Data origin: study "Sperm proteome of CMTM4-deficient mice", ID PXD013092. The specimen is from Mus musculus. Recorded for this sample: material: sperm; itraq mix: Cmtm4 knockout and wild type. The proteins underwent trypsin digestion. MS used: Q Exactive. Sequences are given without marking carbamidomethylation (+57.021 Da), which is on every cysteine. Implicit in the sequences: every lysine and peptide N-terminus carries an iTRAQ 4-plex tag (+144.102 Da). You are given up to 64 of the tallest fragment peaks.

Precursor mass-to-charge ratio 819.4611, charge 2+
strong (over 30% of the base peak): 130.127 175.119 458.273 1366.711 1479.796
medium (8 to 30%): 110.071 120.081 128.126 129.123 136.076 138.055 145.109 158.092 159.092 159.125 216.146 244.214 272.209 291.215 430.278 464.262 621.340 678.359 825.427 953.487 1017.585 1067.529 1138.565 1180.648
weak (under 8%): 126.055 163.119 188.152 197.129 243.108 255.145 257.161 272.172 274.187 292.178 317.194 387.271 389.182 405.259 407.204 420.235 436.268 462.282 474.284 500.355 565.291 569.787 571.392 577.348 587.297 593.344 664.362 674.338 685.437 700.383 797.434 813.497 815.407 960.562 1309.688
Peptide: no peptide assigned